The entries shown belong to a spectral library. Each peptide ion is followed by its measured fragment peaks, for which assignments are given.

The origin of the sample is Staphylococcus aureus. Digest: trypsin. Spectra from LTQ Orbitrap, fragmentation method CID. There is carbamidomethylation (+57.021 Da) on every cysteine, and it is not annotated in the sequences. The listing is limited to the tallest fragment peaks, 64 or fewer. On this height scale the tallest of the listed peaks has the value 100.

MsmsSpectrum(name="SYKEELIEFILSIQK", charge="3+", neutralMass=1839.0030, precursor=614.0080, msms=[
    (198.24, 6.8),
    (199.70, 6.1),
    (210.03, 19.3),
    (273.82, 7.9),
    (320.37, 9.2),
    (327.17, 7.7),
    (340.06, 7.4),
    (361.97, 7.3),
    (383.97, 8.0),
    (388.26, 8.0, "y(3)"),
    (403.05, 9.1),
    (424.77, 11.5, "y(7)(2+)"),
    (430.69, 7.0),
    (475.29, 98.4, "y(4)"),
    (489.29, 12.0, "y(8)(2+)"),
    (496.75, 10.7, "b(8)(2+)"),
    (537.68, 13.5),
    (545.44, 8.4),
    (570.29, 24.7, "b(9)(2+)"),
    (573.16, 7.1),
    (582.17, 25.3),
    (582.67, 30.1),
    (583.16, 14.2),
    (588.37, 42.2, "y(5)"),
    (591.17, 89.1),
    (595.17, 11.3),
    (596.18, 13.0),
    (596.23, 11.1),
    (597.15, 7.9),
    (603.20, 96.4),
    (603.70, 100.0),
    (604.69, 82.3),
    (604.81, 10.0),
    (605.28, 11.1),
    (626.83, 39.4, "b(10)(2+)"),
    (683.37, 75.9, "b(11)(2+)"),
    (701.46, 18.8, "y(6)"),
    (726.89, 17.6, "b(12)(2+)"),
    (774.42, 12.5, "b(13)-H2O(2+)"),
    (774.93, 13.2, "b(13)-H2O(2+) isotope"),
    (817.84, 9.6),
    (847.46, 25.8, "b(14)(2+)"),
    (848.53, 15.3, "y(7)"),
    (863.45, 25.9, "b(7)"),
    (923.98, 8.1),
    (961.50, 12.2),
    (977.57, 8.7, "y(8)"),
    (978.57, 11.2),
    (1016.35, 31.9),
    (1017.37, 14.0),
    (1079.55, 13.1),
    (1139.56, 11.4, "b(9)"),
    (1242.55, 8.7),
    (1252.64, 11.7, "b(10)")
])
Confidence: 0.99